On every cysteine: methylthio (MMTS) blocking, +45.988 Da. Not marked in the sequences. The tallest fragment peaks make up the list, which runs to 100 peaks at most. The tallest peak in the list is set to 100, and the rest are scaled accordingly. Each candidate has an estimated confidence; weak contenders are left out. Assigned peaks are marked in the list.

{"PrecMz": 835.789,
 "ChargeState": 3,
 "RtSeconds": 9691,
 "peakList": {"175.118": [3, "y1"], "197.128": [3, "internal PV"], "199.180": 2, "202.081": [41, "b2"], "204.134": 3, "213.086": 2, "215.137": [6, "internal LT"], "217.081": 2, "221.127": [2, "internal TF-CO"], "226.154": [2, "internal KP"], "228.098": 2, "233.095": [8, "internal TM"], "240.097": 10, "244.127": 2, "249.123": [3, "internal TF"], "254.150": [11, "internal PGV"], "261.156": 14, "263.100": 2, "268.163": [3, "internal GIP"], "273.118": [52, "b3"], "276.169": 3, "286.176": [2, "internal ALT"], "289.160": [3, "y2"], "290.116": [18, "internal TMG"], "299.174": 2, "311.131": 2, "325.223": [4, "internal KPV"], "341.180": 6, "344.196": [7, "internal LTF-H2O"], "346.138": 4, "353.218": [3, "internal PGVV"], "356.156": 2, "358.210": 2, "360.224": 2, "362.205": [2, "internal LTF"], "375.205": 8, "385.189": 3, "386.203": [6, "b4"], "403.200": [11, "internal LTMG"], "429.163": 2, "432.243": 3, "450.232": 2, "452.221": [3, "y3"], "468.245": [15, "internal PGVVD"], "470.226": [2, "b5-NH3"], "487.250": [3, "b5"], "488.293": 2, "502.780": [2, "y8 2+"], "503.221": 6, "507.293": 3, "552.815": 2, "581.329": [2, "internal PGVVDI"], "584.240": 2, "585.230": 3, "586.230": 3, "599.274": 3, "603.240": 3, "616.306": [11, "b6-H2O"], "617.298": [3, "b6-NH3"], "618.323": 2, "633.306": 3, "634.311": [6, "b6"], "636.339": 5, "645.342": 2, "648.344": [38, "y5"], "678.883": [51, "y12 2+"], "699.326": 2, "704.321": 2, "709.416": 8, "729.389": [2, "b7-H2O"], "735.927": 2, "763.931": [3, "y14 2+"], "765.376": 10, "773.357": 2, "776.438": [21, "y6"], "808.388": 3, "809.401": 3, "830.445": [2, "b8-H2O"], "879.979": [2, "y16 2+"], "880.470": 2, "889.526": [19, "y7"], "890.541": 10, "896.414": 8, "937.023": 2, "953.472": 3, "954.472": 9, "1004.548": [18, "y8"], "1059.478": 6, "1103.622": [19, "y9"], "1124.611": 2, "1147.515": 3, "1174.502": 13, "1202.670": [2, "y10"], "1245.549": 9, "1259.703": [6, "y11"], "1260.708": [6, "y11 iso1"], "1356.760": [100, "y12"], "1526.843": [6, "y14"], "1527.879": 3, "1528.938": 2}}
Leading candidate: SNALTFLTMGIPGVVDIKPVYNR, confident, 99%
Modifications: none; Theoretical neutral mass: 2504.3461 Da; Matched intensity: 70%; Bonds covered: 18 of 22; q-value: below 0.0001; Neutral mass: 2504.345 Da

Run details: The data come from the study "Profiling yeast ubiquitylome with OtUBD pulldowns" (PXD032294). Biological source: Saccharomyces cerevisiae. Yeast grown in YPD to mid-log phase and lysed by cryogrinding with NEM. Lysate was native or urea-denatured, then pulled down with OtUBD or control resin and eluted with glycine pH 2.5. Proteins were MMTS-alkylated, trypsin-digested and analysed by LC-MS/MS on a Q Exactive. Recorded for this sample: material: whole cell lysate, affinity pulldown eluate; medium: YPD; time: mid-exponential phase. The peptides come from proteins digested with trypsin. Spectra were acquired on Q Exactive.